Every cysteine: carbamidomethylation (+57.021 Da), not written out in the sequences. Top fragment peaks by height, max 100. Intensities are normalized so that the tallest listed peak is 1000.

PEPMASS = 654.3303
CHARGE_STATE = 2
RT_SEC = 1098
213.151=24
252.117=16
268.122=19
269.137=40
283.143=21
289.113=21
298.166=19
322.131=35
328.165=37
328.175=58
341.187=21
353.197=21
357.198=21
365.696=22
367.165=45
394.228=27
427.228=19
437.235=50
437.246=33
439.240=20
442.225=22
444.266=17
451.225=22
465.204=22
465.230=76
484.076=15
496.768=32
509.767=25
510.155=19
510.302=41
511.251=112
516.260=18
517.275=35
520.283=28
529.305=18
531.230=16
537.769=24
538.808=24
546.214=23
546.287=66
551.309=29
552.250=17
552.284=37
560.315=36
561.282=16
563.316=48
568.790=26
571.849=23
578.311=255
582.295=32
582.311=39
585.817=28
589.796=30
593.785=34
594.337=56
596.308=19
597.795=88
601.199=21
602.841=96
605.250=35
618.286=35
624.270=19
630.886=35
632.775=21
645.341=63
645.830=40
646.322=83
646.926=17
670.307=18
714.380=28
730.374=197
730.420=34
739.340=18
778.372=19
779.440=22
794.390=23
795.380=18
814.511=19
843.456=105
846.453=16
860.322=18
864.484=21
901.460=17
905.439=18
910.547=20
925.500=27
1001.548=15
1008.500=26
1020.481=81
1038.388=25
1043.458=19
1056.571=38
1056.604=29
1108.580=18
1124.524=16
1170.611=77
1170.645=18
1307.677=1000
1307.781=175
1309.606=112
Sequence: HNNVIPSSHFR (99%)
Modified residues: none
Calculated monoisotopic mass: 1306.6531 Da
Precursor error: -5.4 ppm
Matched intensity: 43%
Bonds covered: 5 of 10
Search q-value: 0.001
Neutral mass: 1306.646 Da
Residues the ladder does not order: N3-V4, P6-S7, S8-R11
Assignments: {"y6^2": 365.696, "y3-NH3": 442.225, "b4": 465.230, "y9-NH3^2": 520.283, "y4": 546.287, "b5-NH3": 561.282, "b5": 578.311, "y10^2": 585.817, "precursor-H2O^2": 645.341, "precursor-NH3^2": 645.830, "y6": 730.374, "y7": 843.456, "y8-NH3": 925.500, "y9": 1056.571, "y10": 1170.611, "precursor": 1307.677}

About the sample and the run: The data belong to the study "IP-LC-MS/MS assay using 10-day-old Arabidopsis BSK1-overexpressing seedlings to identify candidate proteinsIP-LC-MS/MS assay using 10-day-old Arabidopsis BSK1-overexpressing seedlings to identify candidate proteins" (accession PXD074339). Sample: Arabidopsis thaliana. The sample: material: seedlings; time: 10 days; extract: anti-GFP immunoprecipitation. Enzymatic digestion was performed using trypsin. Acquired on timsTOF Pro with CID.